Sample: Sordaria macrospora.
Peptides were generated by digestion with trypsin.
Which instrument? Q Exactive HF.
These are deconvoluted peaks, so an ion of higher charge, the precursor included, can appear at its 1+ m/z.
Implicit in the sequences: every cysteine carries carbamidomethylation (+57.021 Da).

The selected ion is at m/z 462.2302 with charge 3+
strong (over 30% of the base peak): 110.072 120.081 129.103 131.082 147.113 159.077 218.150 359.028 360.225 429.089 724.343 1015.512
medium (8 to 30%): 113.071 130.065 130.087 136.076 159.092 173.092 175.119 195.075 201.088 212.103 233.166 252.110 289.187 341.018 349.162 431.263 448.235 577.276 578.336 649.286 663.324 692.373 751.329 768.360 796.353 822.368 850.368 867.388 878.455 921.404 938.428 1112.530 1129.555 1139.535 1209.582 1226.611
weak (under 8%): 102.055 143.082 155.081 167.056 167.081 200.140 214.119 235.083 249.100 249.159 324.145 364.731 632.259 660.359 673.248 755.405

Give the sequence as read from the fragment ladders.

For the precursor at m/z 462.2302 in charge state 3+, the neutral mass is 1383.669 Da.

Stepping through the y ions from the C-terminus, beginning from water plus a proton (19.018):
y1 147.113: +128.095 = K
y2 218.150: +71.037 = A
y3 289.187: +71.037 = A
y4 360.225: +71.038 = A
y5 431.263: +71.038 = A
y6 578.336: +147.073 = F
y7 692.373: +114.037 = N
y8 878.455: +186.082 = W
y9 1015.512: +137.057 = H
y10 1129.555: +114.043 = N
y11 1226.611: +97.056 = P
How far from the last y ion to MH+? 158.07 = tentatively A + S, or G + T, order unknown

These steps get as far as [158.07 Da]PNHWNFAAAAK, leaving the gaps open.

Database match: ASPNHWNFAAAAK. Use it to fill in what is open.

AS accounts for the 158.07 gap (calc. 158.069).
Its calculated mass is 1383.668 Da, and the precursor gives 1383.669.

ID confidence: almost certain, 99%
Peak identities:
| m/z | ion |
|---|---|
| 147.11 | y1 |
| 218.15 | y2 |
| 289.19 | y3 |
| 360.23 | y4 |
| 431.26 | y5 |
| 578.34 | y6 |
| 692.37 | y7 |
| 878.46 | y8 |
| 1015.51 | y9 |
| 1129.56 | y10 |
| 1226.61 | y11 |
| 159.08 | b2 |
| 129.10 | y1-H2O |
| 130.09 | y1-NH3 |
| 200.14 | y2-H2O |
| 1112.53 | y10-NH3 |
| 1209.58 | y11-NH3 |
| 131.08 | a2 |
| 143.08 | internal AA |
| 212.10 | internal PN |
| 214.12 | internal AAA |
| 252.11 | internal NH |
| 324.15 | internal HW |
| 349.16 | internal PNH |
| 649.29 | internal PNHWN |
| 796.35 | internal PNHWNF |
| 110.07 | H immonium |
| 120.08 | F immonium |
| 159.09 | W immonium |